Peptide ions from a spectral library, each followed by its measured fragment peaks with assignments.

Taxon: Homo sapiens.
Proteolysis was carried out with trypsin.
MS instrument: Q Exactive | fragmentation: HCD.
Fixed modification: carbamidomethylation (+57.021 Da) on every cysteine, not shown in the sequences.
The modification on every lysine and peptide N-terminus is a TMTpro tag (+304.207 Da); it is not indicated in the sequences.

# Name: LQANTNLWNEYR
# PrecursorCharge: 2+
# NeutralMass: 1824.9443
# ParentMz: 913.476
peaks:
mz 101.071 abund 77 (imm. Q)
mz 102.055 abund 34 (imm. E)
mz 110.072 abund 1000
mz 112.087 abund 34 (imm. R-NH3)
mz 116.071 abund 38
mz 120.081 abund 58
mz 136.076 abund 283 (imm. Y)
mz 158.092 abund 81 (y1-NH3)
mz 159.092 abund 76 (imm. W)
mz 164.082 abund 37
mz 173.150 abund 34
mz 175.119 abund 315 (y1)
mz 179.093 abund 34
mz 197.103 abund 52
mz 213.087 abund 81
mz 216.098 abund 40
mz 225.098 abund 112
mz 228.135 abund 33
mz 230.170 abund 178
mz 232.177 abund 38
mz 233.128 abund 70
mz 233.180 abund 104
mz 237.123 abund 41
mz 246.099 abund 33
mz 255.146 abund 73
mz 257.140 abund 92
mz 261.123 abund 61
mz 272.172 abund 770
mz 272.692 abund 47
mz 278.150 abund 40
mz 282.120 abund 60
mz 284.151 abund 37
mz 285.135 abund 111
mz 292.129 abund 33
mz 294.687 abund 98
mz 302.161 abund 170
mz 305.214 abund 306 (tag ion)
mz 323.224 abund 47
mz 338.182 abund 159 (y2)
mz 341.157 abund 70
mz 351.142 abund 53
mz 364.252 abund 62
mz 369.152 abund 103
mz 374.236 abund 62
mz 376.287 abund 42
mz 388.289 abund 41
mz 389.181 abund 298
mz 390.303 abund 161 (a1)
mz 392.247 abund 560
mz 404.282 abund 69
mz 418.299 abund 277 (b1)
mz 440.249 abund 52
mz 446.215 abund 33
mz 451.320 abund 68
mz 456.184 abund 63
mz 463.320 abund 202
mz 466.168 abund 48
mz 473.304 abund 190
mz 484.178 abund 92
mz 488.224 abund 46
mz 488.255 abund 85
mz 491.315 abund 769
mz 516.216 abund 61
mz 533.247 abund 164
mz 544.379 abund 39
mz 546.357 abund 82 (b2)
mz 557.274 abund 37
mz 572.373 abund 112
mz 581.362 abund 34
mz 617.393 abund 47 (b3)
mz 631.248 abund 84
mz 641.394 abund 50
mz 648.273 abund 134
mz 695.406 abund 38
mz 723.436 abund 69
mz 731.438 abund 37 (b4)
mz 732.404 abund 68
mz 751.431 abund 186
mz 767.347 abund 39 (y5)
mz 830.380 abund 39
mz 848.392 abund 66
mz 851.495 abund 35
mz 879.490 abund 244
mz 932.481 abund 40
mz 946.526 abund 73 (b6)
mz 978.556 abund 130
mz 1047.582 abund 45
mz 1065.590 abund 85
mz 1095.519 abund 35 (y8)
mz 1280.599 abund 39 (y10)
mz 1281.604 abund 45 (y10 iso1)
mz 1335.632 abund 34
mz 1408.663 abund 64 (y11)
mz 1647.795 abund 41
mz 1651.799 abund 39
mz 1653.814 abund 50
mz 1664.819 abund 150
mz 1665.818 abund 237
mz 1668.824 abund 124
mz 1670.833 abund 206
Chance of being right: 0.99

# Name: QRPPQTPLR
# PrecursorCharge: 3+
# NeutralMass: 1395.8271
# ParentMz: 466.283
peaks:
mz 101.071 abund 121 (imm. Q)
mz 102.055 abund 93
mz 110.072 abund 978
mz 112.087 abund 290 (imm. R-NH3)
mz 113.071 abund 54
mz 115.087 abund 157
mz 116.071 abund 194
mz 119.082 abund 46
mz 120.081 abund 70
mz 122.081 abund 45
mz 136.076 abund 149
mz 140.082 abund 61
mz 155.082 abund 47
mz 157.108 abund 67 (y1-H2O)
mz 158.092 abund 200 (y1-NH3)
mz 161.788 abund 70
mz 175.119 abund 1000 (y1)
mz 183.113 abund 52
mz 183.149 abund 141
mz 200.139 abund 132
mz 207.643 abund 86
mz 211.144 abund 107
mz 212.139 abund 71
mz 221.640 abund 61
mz 226.118 abund 106
mz 230.170 abund 103
mz 233.180 abund 46
mz 268.141 abund 51
mz 271.176 abund 97 (y2-NH3)
mz 271.703 abund 72
mz 276.152 abund 53
mz 279.154 abund 81
mz 281.193 abund 65
mz 288.203 abund 64 (y2)
mz 295.190 abund 84 (b2(2+))
mz 305.214 abund 272 (tag ion)
mz 321.208 abund 47
mz 322.240 abund 61
mz 323.171 abund 73 (int(PPQ))
mz 323.224 abund 141
mz 333.209 abund 121
mz 336.667 abund 158
mz 368.229 abund 182 (y3-NH3)
mz 368.746 abund 287
mz 370.752 abund 74
mz 385.256 abund 193 (y3)
mz 388.287 abund 84
mz 392.247 abund 68 (b4(2+))
mz 404.737 abund 100 (y7(2+))
mz 411.096 abund 73
mz 419.900 abund 88
mz 424.219 abund 59 (int(PPQT))
mz 428.238 abund 61
mz 433.274 abund 175 (b1)
mz 434.256 abund 73
mz 442.275 abund 156
mz 450.300 abund 65
mz 451.319 abund 139
mz 456.273 abund 101 (b5(2+))
mz 468.278 abund 56
mz 469.277 abund 70 (y4-NH3)
mz 484.781 abund 63
mz 486.303 abund 139 (y4)
mz 492.798 abund 145
mz 497.791 abund 59 (b6-H2O(2+))
mz 506.796 abund 175 (b6(2+))
mz 522.356 abund 51
mz 529.304 abund 45
mz 533.310 abund 53
mz 555.323 abund 63 (b7(2+))
mz 572.347 abund 278 (b2-NH3)
mz 588.345 abund 83
mz 596.342 abund 66
mz 597.337 abund 86 (y5-NH3)
mz 609.840 abund 88
mz 611.851 abund 72
mz 612.848 abund 111
mz 614.362 abund 92 (y5)
mz 618.353 abund 272
mz 618.853 abund 380
mz 620.356 abund 229
mz 620.861 abund 262
mz 621.362 abund 363
mz 629.345 abund 45
mz 634.357 abund 47 (int(PPQTPL))
mz 647.168 abund 52
mz 701.393 abund 59
mz 703.372 abund 204
mz 711.416 abund 319 (y6)
mz 764.440 abund 141
mz 790.454 abund 51 (y7-H2O)
mz 791.441 abund 79 (y7-NH3)
mz 808.468 abund 823 (y7)
mz 818.399 abund 70
mz 826.440 abund 45
mz 947.539 abund 86 (y8-NH3)
mz 1033.588 abund 49
mz 1034.592 abund 61
mz 1037.592 abund 50
mz 1039.606 abund 53
Chance of being right: 0.99

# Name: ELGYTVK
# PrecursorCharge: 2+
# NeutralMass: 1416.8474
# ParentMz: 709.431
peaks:
mz 110.072 abund 65
mz 111.556 abund 19
mz 112.212 abund 19
mz 120.081 abund 43
mz 136.076 abund 87 (imm. Y)
mz 139.249 abund 18
mz 144.684 abund 19
mz 161.779 abund 18
mz 161.805 abund 61
mz 161.827 abund 21
mz 173.149 abund 49
mz 175.119 abund 24
mz 176.160 abund 44
mz 176.463 abund 17
mz 179.170 abund 68
mz 222.158 abund 25
mz 230.170 abund 454
mz 232.177 abund 93
mz 233.180 abund 181
mz 242.129 abund 21
mz 248.194 abund 31
mz 251.203 abund 24
mz 257.763 abund 22
mz 262.000 abund 21
mz 290.184 abund 29
mz 291.181 abund 22
mz 296.199 abund 32
mz 304.230 abund 27
mz 305.214 abund 332 (tag ion)
mz 322.140 abund 27 (int(GYT))
mz 323.225 abund 28
mz 336.661 abund 22
mz 336.679 abund 25
mz 388.051 abund 20
mz 388.288 abund 76
mz 389.253 abund 39
mz 394.269 abund 40
mz 403.197 abund 34
mz 406.262 abund 225 (a1)
mz 409.365 abund 30
mz 409.387 abund 26
mz 417.213 abund 34
mz 419.929 abund 21
mz 422.274 abund 34
mz 433.255 abund 64
mz 434.257 abund 1000 (b1)
mz 435.224 abund 40 (int(LGYT))
mz 450.316 abund 42
mz 451.320 abund 887 (y1)
mz 452.287 abund 19
mz 461.306 abund 36
mz 491.298 abund 30
mz 495.317 abund 24
mz 519.346 abund 103 (a2)
mz 534.714 abund 24
mz 546.339 abund 31
mz 547.341 abund 333 (b2)
mz 550.388 abund 335 (y2)
mz 603.358 abund 22
mz 604.362 abund 379 (b3)
mz 607.406 abund 24
mz 633.423 abund 21 (y3-H2O)
mz 647.233 abund 53
mz 650.430 abund 27
mz 651.435 abund 404 (y3)
mz 680.395 abund 26
mz 716.400 abund 35
mz 738.431 abund 27
mz 739.431 abund 254 (a4)
mz 767.426 abund 392 (b4)
mz 814.503 abund 99 (y4)
mz 815.494 abund 24
mz 824.448 abund 113
mz 827.078 abund 22
mz 829.484 abund 33
mz 840.475 abund 64 (a5)
mz 850.461 abund 169 (b5-H2O)
mz 868.474 abund 345 (b5)
mz 871.519 abund 231 (y5)
mz 923.872 abund 24
mz 924.515 abund 32
mz 939.545 abund 68 (a6)
mz 949.529 abund 137 (b6-H2O)
mz 967.541 abund 141 (b6)
mz 984.605 abund 178 (y6)
mz 1059.241 abund 25
mz 1095.628 abund 25
mz 1111.193 abund 24
mz 1113.645 abund 93
mz 1180.005 abund 24
mz 1188.691 abund 70
mz 1238.691 abund 26
mz 1239.705 abund 54
mz 1242.715 abund 39
mz 1244.717 abund 42
mz 1245.720 abund 52
mz 1256.715 abund 165
mz 1257.721 abund 297
mz 1261.734 abund 179
mz 1262.737 abund 330
Chance of being right: 0.99

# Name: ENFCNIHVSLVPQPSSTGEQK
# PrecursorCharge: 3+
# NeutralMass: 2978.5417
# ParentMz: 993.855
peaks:
mz 101.071 abund 19 (imm. Q)
mz 107.717 abund 22
mz 110.072 abund 1000 (imm. H)
mz 115.087 abund 77
mz 120.081 abund 104 (imm. F)
mz 120.277 abund 19
mz 120.282 abund 23
mz 185.092 abund 26 (int(PS))
mz 198.124 abund 53 (int(PQ-CO))
mz 200.139 abund 20
mz 209.140 abund 66 (int(HV-CO))
mz 223.155 abund 21
mz 226.118 abund 181 (int(PQ))
mz 230.170 abund 106
mz 233.180 abund 35
mz 237.134 abund 97 (int(HV))
mz 254.113 abund 25
mz 275.081 abund 54 (int(CN))
mz 276.145 abund 36
mz 282.181 abund 23
mz 288.145 abund 50
mz 305.214 abund 103 (tag ion)
mz 306.156 abund 64 (int(HVS-H2O))
mz 324.166 abund 60 (int(HVS))
mz 348.188 abund 88
mz 355.161 abund 27
mz 356.701 abund 54
mz 382.698 abund 57
mz 388.288 abund 61
mz 419.239 abund 42
mz 428.203 abund 44
mz 434.257 abund 113 (b1)
mz 437.250 abund 41 (int(IHVS))
mz 439.720 abund 55
mz 451.320 abund 242 (y1)
mz 485.225 abund 40
mz 536.318 abund 31
mz 541.766 abund 89
mz 548.300 abund 162 (b2)
mz 559.235 abund 29 (int(PSSTGE))
mz 562.351 abund 59 (y2-NH3)
mz 569.307 abund 78 (y8(2+))
mz 579.378 abund 182 (y2)
mz 587.785 abund 53
mz 596.298 abund 190
mz 601.783 abund 47 (b7-NH3(2+))
mz 609.796 abund 49
mz 610.296 abund 741 (b7(2+))
mz 645.833 abund 55
mz 659.830 abund 296 (b8(2+))
mz 667.373 abund 36 (a3)
mz 687.294 abund 30
mz 689.349 abund 35
mz 694.340 abund 473 (b9-H2O(2+))
mz 695.373 abund 158 (b3)
mz 702.846 abund 24
mz 703.346 abund 405 (b9(2+))
mz 708.420 abund 47 (y3)
mz 736.883 abund 35
mz 745.893 abund 37
mz 750.882 abund 151 (b10-H2O(2+))
mz 759.888 abund 70 (b10(2+))
mz 764.386 abund 44
mz 765.443 abund 158 (y4)
mz 809.422 abund 32 (b11(2+))
mz 827.403 abund 29 (a4)
mz 833.396 abund 23
mz 855.399 abund 142 (b4)
mz 866.489 abund 96 (y5)
mz 878.432 abund 26
mz 908.442 abund 26
mz 941.446 abund 57 (a5)
mz 953.524 abund 105 (y6)
mz 968.439 abund 37
mz 969.441 abund 638 (b5)
mz 983.487 abund 21
mz 1040.555 abund 54 (y7)
mz 1054.530 abund 139 (a6)
mz 1065.490 abund 22 (b6-NH3)
mz 1081.522 abund 36
mz 1082.526 abund 670 (b6)
mz 1119.599 abund 45 (y8-H2O)
mz 1120.589 abund 31 (y8-NH3)
mz 1136.604 abund 32
mz 1137.607 abund 489 (y8)
mz 1191.591 abund 27 (a7)
mz 1202.579 abund 22
mz 1208.603 abund 20
mz 1219.585 abund 101 (b7)
mz 1248.643 abund 38 (y9-NH3)
mz 1318.653 abund 41 (b8)
mz 1327.683 abund 36
mz 1344.709 abund 23 (y10-H2O)
mz 1345.703 abund 27 (y10-NH3)
mz 1362.719 abund 254 (y10)
mz 1387.679 abund 27 (b9-H2O)
mz 1405.684 abund 31 (b9)
mz 1461.797 abund 23 (y11)
mz 1518.773 abund 20 (b10)
mz 1617.839 abund 20 (b11)
Chance of being right: 0.99